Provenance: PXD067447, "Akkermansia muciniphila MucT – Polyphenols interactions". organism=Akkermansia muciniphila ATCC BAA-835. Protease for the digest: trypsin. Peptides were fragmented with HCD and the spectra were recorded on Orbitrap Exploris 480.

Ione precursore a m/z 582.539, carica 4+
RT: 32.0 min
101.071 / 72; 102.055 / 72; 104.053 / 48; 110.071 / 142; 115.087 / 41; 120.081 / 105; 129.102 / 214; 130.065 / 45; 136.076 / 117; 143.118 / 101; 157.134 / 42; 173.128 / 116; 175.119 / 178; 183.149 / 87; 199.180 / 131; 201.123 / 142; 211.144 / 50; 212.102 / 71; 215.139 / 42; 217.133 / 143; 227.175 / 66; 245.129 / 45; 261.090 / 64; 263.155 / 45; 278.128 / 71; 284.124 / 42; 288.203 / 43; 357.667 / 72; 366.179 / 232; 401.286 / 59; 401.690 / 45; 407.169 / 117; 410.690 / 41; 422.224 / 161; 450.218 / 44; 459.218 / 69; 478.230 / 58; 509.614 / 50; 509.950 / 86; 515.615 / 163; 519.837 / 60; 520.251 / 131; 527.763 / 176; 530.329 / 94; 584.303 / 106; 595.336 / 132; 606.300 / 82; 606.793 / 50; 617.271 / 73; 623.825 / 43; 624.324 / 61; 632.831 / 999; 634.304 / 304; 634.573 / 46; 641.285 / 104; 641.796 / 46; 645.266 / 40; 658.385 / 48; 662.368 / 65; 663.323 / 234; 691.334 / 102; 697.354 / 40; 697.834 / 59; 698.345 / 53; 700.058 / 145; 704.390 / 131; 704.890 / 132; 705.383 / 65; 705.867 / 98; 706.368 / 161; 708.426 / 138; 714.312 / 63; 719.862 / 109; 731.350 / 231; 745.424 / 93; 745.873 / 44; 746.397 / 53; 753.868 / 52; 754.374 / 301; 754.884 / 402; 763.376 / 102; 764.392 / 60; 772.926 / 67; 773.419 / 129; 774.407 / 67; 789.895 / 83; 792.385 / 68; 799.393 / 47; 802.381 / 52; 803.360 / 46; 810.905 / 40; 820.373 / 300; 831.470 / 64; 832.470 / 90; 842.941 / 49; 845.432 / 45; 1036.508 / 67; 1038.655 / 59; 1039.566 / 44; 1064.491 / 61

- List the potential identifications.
  LLADFRWHGDNLSAPNIECR (confidence 0.99)

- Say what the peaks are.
  imm. E 102.055; imm. H 110.071; imm. F 120.081; y1 175.119; a2 199.180; b2 227.175; y2 278.128; y6-NH3++ 357.667; y6++ 366.179; y3 407.169; y4 520.251; b10++ 606.300; y5-NH3 617.271; y5 634.304; b11++ 663.323; b12++ 719.862; y6 731.350; b13-H2O++ 754.374; b13++ 763.376; b14-H2O++ 789.895; y7 802.381